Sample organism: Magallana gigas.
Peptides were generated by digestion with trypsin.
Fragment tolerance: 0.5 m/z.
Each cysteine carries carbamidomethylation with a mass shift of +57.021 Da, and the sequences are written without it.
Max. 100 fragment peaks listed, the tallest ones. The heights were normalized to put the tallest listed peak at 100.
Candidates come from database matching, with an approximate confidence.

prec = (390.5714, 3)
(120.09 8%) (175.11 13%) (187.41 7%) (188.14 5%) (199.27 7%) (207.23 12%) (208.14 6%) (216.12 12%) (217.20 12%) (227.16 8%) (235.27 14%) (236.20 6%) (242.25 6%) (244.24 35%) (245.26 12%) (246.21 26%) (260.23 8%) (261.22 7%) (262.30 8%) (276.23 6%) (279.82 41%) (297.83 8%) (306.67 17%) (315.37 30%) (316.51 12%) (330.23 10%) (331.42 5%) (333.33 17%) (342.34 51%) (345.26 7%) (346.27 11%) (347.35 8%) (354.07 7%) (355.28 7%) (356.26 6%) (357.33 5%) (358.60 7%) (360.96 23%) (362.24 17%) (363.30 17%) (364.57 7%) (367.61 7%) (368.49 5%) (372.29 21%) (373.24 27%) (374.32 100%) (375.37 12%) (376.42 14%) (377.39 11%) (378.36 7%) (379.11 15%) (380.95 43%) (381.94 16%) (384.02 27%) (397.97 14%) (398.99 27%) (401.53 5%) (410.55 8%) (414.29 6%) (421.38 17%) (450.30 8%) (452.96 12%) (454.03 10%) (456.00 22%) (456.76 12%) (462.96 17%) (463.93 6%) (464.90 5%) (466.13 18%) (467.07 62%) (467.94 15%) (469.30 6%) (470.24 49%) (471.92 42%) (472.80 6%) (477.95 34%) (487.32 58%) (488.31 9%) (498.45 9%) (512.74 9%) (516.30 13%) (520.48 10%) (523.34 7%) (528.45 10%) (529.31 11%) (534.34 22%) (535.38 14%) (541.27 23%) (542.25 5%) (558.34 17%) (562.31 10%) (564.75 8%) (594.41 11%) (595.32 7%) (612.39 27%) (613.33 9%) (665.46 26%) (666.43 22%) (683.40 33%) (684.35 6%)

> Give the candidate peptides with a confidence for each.
NTLLVAALQAR - almost certain, 99%

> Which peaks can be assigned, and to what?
{"y1": 175.11, "y2": 246.21, "y3": 374.32, "y4": 487.32, "y4++": 244.24, "y5": 558.34, "y5++": 279.82, "y6++": 315.37, "y8++": 421.38, "y9++": 477.95, "y10++": 528.45, "b2": 216.12, "b5": 541.27, "b6": 612.39, "b7": 683.40, "b7++": 342.34, "b8++": 398.99, "b9++": 462.96, "b10++": 498.45, "y4-NH3": 470.24, "b5-H2O": 523.34, "b6-H2O": 594.41, "b7-H2O": 665.46, "y3 isotope": 375.37, "y4 isotope": 488.31, "b5 isotope": 542.25, "b6 isotope": 613.33, "b7 isotope": 684.35}

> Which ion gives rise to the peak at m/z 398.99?
Identity of m/z 398.99: b8++ - the first 8 residues (NTLLVAAL), charge 2+.

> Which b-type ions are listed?
b2, b5, b6, b7, b8, b9 and b10.

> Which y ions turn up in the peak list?
y1, y2, y3, y4, y5, y6, y8, y9 and y10.

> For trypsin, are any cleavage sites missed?
None were missed.